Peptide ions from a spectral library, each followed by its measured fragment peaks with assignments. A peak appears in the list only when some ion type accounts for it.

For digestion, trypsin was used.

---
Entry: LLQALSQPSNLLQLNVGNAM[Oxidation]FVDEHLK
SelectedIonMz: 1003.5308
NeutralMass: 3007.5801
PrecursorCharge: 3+
peaks:
  101.071: 42  # Imm-Q
  227.174: 27  # b2
  242.149: 21  # int LQ
  313.187: 33  # int LQA
  355.232: 56  # b3
  397.252: 17  # y3
  412.219: 29  # int PSNL
  426.271: 55  # b4
  526.300: 25  # y4
  539.347: 28  # b5
  641.327: 30  # y5
  653.363: 30  # int PSNLLQ
  740.390: 27  # y6
  887.460: 24  # y7
  1105.538: 21  # y9
  1212.604: 38  # y11-CH4SO
  1219.588: 17  # y10
  1276.598: 89  # y11
  1375.664: 31  # y12
  1489.713: 42  # y13
  1538.798: 16  # y14-CH4SO
  1602.794: 24  # y14
  2191.153: 28  # y20-CH4SO
  2238.115: 32  # y20-NH3
  2255.146: 100  # y20
  2365.187: 24  # y21-H2O
  2470.229: 19  # y22
Posterior probability: 0.99

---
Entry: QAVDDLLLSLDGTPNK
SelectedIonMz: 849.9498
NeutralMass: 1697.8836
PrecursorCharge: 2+
peaks:
  101.070: 13  # a1
  147.113: 12  # y1
  172.108: 33  # a2
  182.093: 20  # b2-H2O
  200.105: 43  # b2
  201.122: 18  # int LS
  212.104: 17  # int PN
  229.118: 28  # int DL
  282.143: 25  # b3-NH3
  299.173: 32  # b3
  330.130: 23  # int VDD
  358.209: 100  # y3
  457.229: 13  # int DDLL
  498.270: 15  # y5-H2O
  512.200: 71  # b5-NH3
  516.275: 39  # y5
  625.285: 34  # b6-NH3
  631.304: 28  # y6
  737.380: 20  # b7-H2O
  744.390: 26  # y7
  813.404: 13  # y8-H2O
  831.422: 100  # y8
  926.489: 14  # y9-H2O
  944.505: 94  # y9
  1057.590: 72  # y10
  1170.677: 27  # y11
  1285.701: 20  # y12
  1400.730: 40  # y13
  1499.798: 21  # y14
Posterior probability: 0.99

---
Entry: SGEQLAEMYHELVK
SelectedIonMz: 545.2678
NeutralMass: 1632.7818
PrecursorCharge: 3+
peaks:
  110.072: 42  # Imm-H
  117.066: 61  # a2
  136.075: 25  # Imm-Y
  145.060: 80  # b2
  147.110: 95  # y1
  258.108: 25  # int EQ
  274.104: 41  # b3
  315.129: 18  # int GEQ
  479.262: 18  # int HELV
  488.308: 31  # y4
  625.367: 59  # y5
  788.431: 68  # y6
  919.472: 100  # y7
  1030.504: 43  # y8-H2O
  1048.513: 76  # y8
  1119.548: 68  # y9
  1232.633: 23  # y10
  1342.688: 37  # y11-H2O
Posterior probability: 0.99